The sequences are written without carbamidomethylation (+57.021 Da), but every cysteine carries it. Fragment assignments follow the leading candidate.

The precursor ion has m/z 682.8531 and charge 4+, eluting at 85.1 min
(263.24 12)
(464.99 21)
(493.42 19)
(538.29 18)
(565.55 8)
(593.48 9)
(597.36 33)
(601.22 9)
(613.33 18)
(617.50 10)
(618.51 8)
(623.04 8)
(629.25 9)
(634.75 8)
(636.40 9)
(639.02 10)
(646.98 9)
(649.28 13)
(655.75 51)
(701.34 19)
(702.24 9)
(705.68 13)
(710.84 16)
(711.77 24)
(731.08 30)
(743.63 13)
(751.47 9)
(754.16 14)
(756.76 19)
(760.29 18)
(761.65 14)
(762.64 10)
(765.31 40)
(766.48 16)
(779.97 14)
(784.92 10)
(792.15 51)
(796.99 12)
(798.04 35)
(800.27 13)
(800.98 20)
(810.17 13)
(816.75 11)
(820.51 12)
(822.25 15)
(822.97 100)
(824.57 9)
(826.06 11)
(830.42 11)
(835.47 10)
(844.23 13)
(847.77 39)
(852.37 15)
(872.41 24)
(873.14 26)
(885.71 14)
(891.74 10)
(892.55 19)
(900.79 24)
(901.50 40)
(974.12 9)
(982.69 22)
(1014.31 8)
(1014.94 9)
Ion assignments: 464.99 b8^2, 493.42 b9^2, 538.29 y4, 565.55 b11^2, 597.36 b5, 655.75 y17^3, 701.34 y5, 702.24 y5 13C, 731.08 b20^3, 765.31 b7, 766.48 b7 13C, 798.04 b22^3, 830.42 y6, 844.23 y14^2, 872.41 y15^2, 885.71 b17^2, 982.69 y17^2
Sequence: DRVLLPAYGGSNIKVGEEEYSLYR
Posterior probability: 99%
Mods: none | Chemical formula: C122H190N32O39 | Monoisotopic mass: 2727.3868 Da | Precursor mass error: -1.3 ppm | Matched intensity: 33% | Cleavages seen: 11 of 23 | Order not shown by the fragments: D1-L5, P6-A7, N12-E17, S21-L22, Y23-R24

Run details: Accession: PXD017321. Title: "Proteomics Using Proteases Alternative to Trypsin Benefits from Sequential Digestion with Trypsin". Species: Schizosaccharomyces pombe OY26. The peptide ions were fragmented by CID; the mass spectrometer was LTQ Orbitrap Elite. MS2 resolution: low (0.5 m/z tolerance).